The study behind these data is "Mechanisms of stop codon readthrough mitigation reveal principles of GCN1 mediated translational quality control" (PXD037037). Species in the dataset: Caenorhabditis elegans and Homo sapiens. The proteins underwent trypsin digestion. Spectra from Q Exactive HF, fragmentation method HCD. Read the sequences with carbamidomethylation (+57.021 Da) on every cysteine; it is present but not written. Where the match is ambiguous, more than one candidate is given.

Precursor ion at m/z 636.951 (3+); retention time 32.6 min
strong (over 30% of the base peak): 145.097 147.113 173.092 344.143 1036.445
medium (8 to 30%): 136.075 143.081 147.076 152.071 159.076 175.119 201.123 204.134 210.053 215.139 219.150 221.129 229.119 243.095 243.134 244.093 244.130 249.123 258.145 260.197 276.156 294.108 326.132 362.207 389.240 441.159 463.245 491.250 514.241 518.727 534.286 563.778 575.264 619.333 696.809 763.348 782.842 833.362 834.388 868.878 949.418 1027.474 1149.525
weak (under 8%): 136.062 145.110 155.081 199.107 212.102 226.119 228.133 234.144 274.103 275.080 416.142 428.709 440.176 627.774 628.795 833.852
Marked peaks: internal-AA (143.081) | a(2)+ (145.097) | y(1)+ (147.113) | b(2)-H2O+ (155.081) | internal-TG (159.076) | b(2)+ (173.092) | internal-LS (201.123) | internal-EL-CO (215.139) | b(3)-H2O+ (226.119) | internal-EL (243.134) | internal-NE (244.093) | b(3)+ (244.130) | internal-TGD (274.103) | internal-GDNE (416.142) | y(3)+ (463.245) | y(9)++ (518.727) | y(4)+ (534.286) | y(10)++ (575.264) | y(12)++ (696.809) | y(6)+ (763.348) | y(14)++ (782.842) | y(15)++ (833.362) | y(7)+ (834.388) | y(16)++ (868.878) | y(8)+ (949.418) | y(9)+ (1036.445) | y(10)+ (1149.525)
ID: TAATGDNELSDANDACRK (prob. 99%)
Modified residues: only the fixed ones | Molecular formula: C73H121N25O33S | Calculated monoisotopic mass: 1907.8279 Da | Explained intensity: 56% | Bond coverage: 12 of 17 | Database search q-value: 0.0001 | Protein match: DUF19 domain-containing protein (CELE_D1086.11, C6KRN4) | Protein's organism: Caenorhabditis elegans | Neutral mass: 1907.831 Da | Stretches of unproven order: T1-A2, G5-D6, N7-E8, N13-D14, C16-R17